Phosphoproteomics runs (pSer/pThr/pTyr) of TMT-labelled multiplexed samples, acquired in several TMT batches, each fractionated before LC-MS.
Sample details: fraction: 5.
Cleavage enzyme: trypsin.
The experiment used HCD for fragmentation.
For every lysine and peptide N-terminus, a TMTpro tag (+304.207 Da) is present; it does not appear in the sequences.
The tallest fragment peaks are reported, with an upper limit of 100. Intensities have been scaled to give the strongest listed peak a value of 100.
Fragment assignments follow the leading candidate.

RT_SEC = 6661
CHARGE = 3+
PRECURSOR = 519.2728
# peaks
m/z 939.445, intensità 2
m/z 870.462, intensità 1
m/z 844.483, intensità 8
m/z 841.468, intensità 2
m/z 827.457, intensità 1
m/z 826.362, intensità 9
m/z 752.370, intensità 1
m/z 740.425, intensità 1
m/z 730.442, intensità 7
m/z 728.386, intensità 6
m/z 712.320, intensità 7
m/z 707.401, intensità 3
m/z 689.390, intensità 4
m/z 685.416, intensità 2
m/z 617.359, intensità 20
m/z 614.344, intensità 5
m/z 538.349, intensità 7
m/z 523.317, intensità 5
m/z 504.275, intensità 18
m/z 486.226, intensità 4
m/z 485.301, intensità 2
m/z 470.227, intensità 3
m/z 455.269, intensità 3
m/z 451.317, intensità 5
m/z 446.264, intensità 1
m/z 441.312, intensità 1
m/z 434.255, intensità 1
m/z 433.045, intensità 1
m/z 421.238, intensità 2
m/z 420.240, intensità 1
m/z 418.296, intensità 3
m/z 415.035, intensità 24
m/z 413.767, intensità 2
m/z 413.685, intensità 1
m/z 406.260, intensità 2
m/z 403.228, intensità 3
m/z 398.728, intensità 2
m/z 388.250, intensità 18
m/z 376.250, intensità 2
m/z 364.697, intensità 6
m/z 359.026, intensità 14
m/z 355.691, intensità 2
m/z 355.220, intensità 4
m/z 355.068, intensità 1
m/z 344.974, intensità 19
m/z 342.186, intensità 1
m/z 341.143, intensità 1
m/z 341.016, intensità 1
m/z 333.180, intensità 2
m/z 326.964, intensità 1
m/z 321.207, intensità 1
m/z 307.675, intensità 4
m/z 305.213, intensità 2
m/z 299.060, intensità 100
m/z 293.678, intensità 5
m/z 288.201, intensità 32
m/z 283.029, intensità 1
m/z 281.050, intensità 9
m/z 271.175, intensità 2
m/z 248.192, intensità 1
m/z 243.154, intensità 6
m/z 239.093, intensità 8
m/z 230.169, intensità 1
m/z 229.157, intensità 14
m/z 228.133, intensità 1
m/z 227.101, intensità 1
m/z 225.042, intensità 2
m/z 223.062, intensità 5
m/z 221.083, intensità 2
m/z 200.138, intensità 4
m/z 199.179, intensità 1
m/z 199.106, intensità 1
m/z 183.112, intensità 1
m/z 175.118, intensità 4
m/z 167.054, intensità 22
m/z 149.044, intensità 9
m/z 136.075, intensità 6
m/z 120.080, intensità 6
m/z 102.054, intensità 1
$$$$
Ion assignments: imm. E 102.05 | y1 175.12 | y2-NH3 271.18 | y2 288.20 | whole tag 305.21 | int PEN 341.14 | y3 403.23 | b2-H3PO4 485.30 | b1 486.23 | y4 504.28 | b3-H3PO4 614.34 | y5 617.36 | b3 712.32 | b4-H3PO4 728.39 | y6 730.44 | b4 826.36 | y7-NH3 827.46 | b5-H3PO4 841.47 | y7 844.48 | b5 939.45
Sequence: T(+79.97)PENLITDIR 99%
Modified residues: phosphorylation on T1
Precursor error: -0.9 ppm
Intensity explained: 27%
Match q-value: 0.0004
Neutral mass: 1554.797 Da
Order not fixed by the main ion series: P2-E3